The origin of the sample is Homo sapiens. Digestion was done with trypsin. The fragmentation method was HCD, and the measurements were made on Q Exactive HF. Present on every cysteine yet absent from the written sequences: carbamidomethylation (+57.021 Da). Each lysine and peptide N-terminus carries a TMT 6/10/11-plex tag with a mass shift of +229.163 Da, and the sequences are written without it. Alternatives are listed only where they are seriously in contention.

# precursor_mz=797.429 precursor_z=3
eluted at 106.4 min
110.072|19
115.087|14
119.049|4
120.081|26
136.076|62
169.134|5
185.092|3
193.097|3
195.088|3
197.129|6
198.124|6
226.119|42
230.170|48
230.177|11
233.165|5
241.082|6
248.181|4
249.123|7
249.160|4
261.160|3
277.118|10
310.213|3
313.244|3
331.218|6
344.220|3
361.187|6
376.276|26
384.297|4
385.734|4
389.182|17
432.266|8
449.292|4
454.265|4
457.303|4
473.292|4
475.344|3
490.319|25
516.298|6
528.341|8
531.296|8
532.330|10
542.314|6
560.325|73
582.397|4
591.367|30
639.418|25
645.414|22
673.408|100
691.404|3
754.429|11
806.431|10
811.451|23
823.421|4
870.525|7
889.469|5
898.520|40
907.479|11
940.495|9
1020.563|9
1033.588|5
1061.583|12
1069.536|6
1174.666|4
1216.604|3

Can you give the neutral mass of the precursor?
It comes to 2389.265 Da, via (m/z − 1.00728) × 3.

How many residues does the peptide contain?
It contains 16 residues.

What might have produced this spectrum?
TTQIPQYLFEEGYTNK
How sure: 99%

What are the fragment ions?
376.276: y1, 490.319: y2, 591.367: y3, 754.429: y4, 811.451: y5, 940.495: y6, 1069.536: y7, 1216.604: y8, 331.218: b1, 432.266: b2, 560.325: b3, 673.408: b4, 898.520: b6, 1061.583: b7, 1174.666: b8, 473.292: y2-NH3, 542.314: b3-H2O, 532.330: a3, 645.414: a4, 870.525: a6, 1033.588: a7, 198.124: internal PQ-CO, 226.119: internal PQ, 233.165: internal LF-CO, 249.123: internal FE-CO, 261.160: internal LF, 277.118: internal FE, 389.182: internal PQY, 120.081: immonium F, 136.076: immonium Y, 230.170: cleaved tag

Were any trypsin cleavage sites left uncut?
There are none.